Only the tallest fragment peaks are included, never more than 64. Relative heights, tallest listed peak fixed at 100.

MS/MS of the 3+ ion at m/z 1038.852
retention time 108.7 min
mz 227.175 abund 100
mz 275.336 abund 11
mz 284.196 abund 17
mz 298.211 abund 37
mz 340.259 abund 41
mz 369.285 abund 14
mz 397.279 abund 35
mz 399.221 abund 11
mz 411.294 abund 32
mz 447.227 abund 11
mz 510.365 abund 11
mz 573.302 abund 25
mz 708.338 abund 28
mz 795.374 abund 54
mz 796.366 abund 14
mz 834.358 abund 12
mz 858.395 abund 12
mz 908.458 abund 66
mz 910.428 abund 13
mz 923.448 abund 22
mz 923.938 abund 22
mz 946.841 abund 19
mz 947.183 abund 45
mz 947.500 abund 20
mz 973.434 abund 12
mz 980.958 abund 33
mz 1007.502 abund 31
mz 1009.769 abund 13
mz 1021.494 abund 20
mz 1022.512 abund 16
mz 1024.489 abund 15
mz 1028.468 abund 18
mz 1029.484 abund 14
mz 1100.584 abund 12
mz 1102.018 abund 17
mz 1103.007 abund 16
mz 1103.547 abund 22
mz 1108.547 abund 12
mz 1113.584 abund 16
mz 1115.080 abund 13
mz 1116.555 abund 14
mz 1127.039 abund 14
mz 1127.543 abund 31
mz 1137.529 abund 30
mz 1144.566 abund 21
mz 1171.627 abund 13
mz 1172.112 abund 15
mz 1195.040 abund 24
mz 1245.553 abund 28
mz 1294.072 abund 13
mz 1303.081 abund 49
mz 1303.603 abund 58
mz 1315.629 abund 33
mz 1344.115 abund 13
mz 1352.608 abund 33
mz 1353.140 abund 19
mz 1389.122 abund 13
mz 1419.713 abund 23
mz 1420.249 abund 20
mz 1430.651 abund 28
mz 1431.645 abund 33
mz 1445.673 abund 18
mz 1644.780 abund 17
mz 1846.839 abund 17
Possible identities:
  ILLAVDTDAELDNSTIDNGHVLSGGFSNAR [99%]
Matched intensity: 59% | From protein: Stress response protein (BATR1942_11935, A0ABM5LZG3) | Residues: 108-137 | Organism: Bacillus atrophaeus | Measured neutral mass: 3113.534 Da | Order not shown by the fragments: E10-L11, N13-S14, T15-I16, N18-G19, G24-F26, S27-R30
Annotated peaks: 227.175 -> b2, 908.458 -> y9, 795.374 -> y8, 1303.081 -> y25^2, 340.259 -> b3, 298.211 -> internal LLA, 397.279 -> internal LLAV, 980.958 -> y19^2, 1431.645 -> y14 M+1, 1352.608 -> y26^2, 1315.629 -> y13, 411.294 -> b4, 1127.543 -> y11-17, 1007.502 -> y10, 1137.529 -> y22^2, 1245.553 -> y24^2, 708.338 -> y7, 1430.651 -> y14, 1195.040 -> y23^2, 923.448 -> y18^2, 1144.566 -> y11, 1102.018 -> y21^2, 284.196 -> internal LAV, 1644.780 -> y16, 1294.072 -> y25-18^2, 1344.115 -> y26-17^2, 510.365 -> b5, 447.227 -> y4, 399.221 -> internal LAVD

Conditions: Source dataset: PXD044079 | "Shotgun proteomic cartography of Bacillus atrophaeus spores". Source organism: Bacillus atrophaeus ATCC 9372. Sample conditions: strain: ATCC 9372; material: spores; extract: SDS-PAGE single band, trypsin digest. The sample was digested using trypsin. Acquisition was done on Q Exactive HF.